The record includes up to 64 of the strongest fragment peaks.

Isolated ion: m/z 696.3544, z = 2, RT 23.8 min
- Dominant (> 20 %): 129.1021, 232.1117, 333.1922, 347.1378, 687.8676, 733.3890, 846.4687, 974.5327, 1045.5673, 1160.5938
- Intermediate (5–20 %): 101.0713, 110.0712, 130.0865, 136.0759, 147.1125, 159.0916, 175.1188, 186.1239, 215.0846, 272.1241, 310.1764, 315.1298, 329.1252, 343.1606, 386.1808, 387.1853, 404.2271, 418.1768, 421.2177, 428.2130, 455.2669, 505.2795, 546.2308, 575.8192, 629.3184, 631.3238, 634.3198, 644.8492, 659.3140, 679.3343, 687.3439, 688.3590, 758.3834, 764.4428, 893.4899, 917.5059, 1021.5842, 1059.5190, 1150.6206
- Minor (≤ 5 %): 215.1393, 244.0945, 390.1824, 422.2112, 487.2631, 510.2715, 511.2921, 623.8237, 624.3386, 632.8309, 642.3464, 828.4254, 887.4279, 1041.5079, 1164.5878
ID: CKDAGAIVETAWK (99%)
PTMs: none
Theoretical neutral mass: 1390.6915 Da
Mass error: +2.0 ppm
Backbone bonds with an ion: 12 of 12
Protein's organism: Akkermansia muciniphila
Order taken from the database: none
Annotated peaks:
147.1125 → y1
333.1922 → y2
404.2271 → y3
505.2795 → y4
634.3198 → y5
733.3890 → y6
846.4687 → y7
917.5059 → y8
974.5327 → y9
1045.5673 → y10
1160.5938 → y11
644.8492 → y12²⁺
232.1117 → b2
347.1378 → b3
418.1768 → b4
546.2308 → b6
659.3140 → b7
758.3834 → b8
887.4279 → b9
1059.5190 → b11
129.1021 → y1-H2O
130.0865 → y1-NH3
487.2631 → y4-H2O
215.0846 → b2-NH3
329.1252 → b3-H2O
1041.5079 → b11-H2O
390.1824 → a4
631.3238 → a7
687.3439 → parent-H2O²⁺
244.0945 → internal DAG
315.1298 → internal DAGA
159.0916 → immonium W

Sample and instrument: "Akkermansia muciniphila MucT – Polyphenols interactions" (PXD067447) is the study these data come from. The material is from Akkermansia muciniphila ATCC BAA-835. enzyme=trypsin. MS2 spectra: HCD, acquired on Orbitrap Exploris 480.